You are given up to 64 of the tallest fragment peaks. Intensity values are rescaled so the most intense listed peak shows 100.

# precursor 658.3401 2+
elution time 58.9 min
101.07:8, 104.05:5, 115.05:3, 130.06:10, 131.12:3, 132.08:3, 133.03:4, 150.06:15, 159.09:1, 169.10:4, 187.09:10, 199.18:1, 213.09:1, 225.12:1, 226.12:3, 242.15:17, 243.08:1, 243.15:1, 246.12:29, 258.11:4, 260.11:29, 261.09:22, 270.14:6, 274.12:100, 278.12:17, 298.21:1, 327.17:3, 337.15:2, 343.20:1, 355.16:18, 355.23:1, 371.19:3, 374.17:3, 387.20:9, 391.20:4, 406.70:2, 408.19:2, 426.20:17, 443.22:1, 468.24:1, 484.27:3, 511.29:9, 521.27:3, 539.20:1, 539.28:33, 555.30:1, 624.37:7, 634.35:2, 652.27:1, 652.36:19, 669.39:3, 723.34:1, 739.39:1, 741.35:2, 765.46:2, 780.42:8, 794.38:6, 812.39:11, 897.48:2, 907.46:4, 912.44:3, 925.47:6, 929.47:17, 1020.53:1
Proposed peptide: SWLPAGEALLQM
Assignment confidence: 0.99
PTMs: none; Calculated mass: 1314.6642 Da; Mass error: +1.1 ppm; Share of listed intensity explained: 77%; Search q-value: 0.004
Explained peaks:
y1	150.06
y2	278.12
y3	391.20
y9	929.47
b2	274.12
b3	387.20
b7	741.35
b8	812.39
b9	925.47
y2-H2O	260.11
y2-NH3	261.09
y3-NH3	374.17
y9-NH3	912.44
b7-H2O	723.34
b8-H2O	794.38
b9-H2O	907.46
a2	246.12
a9	897.48
int. PA	169.10
int. PAG	226.12
int. LQ	242.15
int. AGE	258.11
int. ALL	298.21
int. PAGE	355.16
int. LLQ	355.23
int. GEAL	371.19
int. PAGEA	426.20
int. PAGEAL	539.28
immonium Q	101.07
immonium M	104.05
immonium W	159.09

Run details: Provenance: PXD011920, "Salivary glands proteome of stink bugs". Proteolysis was carried out with trypsin. Instrument | Q Exactive Plus.